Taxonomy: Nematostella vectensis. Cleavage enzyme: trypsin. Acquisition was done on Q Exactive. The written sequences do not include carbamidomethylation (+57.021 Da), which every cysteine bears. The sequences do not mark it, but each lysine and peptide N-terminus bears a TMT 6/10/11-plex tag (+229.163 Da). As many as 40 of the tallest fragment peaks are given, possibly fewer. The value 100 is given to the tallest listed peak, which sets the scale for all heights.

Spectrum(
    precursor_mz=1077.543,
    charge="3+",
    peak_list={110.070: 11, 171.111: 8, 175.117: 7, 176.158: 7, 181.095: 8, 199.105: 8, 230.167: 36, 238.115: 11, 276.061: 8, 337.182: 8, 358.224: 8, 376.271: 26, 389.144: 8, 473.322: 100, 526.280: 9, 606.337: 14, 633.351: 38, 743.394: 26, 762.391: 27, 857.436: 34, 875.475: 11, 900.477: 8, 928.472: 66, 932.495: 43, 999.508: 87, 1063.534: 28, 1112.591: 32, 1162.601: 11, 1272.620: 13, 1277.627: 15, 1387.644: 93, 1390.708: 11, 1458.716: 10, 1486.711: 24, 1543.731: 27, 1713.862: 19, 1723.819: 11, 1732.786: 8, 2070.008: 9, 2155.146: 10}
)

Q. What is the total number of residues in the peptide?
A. 25 residues.

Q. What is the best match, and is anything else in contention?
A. QFTHNAALCDVGPTVLDVMGLECPK
Reliability: very high
Could also be: none found

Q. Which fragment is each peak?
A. y2 = 473.322, b10 = 1387.644, b7 = 999.508, b6 = 928.472, y6 = 932.495, y3 = 633.351, intact tag = 230.167, b5 = 857.436, b8 = 1112.591, y7 = 1063.534, y4 = 762.391, b12 = 1543.731, b4 = 743.394, y1 = 376.271, b11 = 1486.711, y9 = 1277.627, b3 = 606.337, b9 = 1272.620, y5 = 875.475, b14-H2O = 1723.819, y10 = 1390.708, y8 = 1162.601, Imm-H = 110.070, a11 = 1458.716, PTVLD internal = 526.280, b1 = 358.224, CD internal = 276.061, GL internal = 171.111, a6 = 900.477, PT-H2O internal = 181.095, PT internal = 199.105, LCD internal = 389.144

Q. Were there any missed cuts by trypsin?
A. Missed sites: 0.

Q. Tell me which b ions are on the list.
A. b1, b3, b4, b5, b6, b7, b8, b9, b10, b11 and b12.

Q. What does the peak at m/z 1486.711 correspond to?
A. m/z 1486.711 is b11: the first 11 residues (QFTHNAALCDV), charge 1+.

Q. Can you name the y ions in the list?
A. y1, y2, y3, y4, y5, y6, y7, y8, y9 and y10.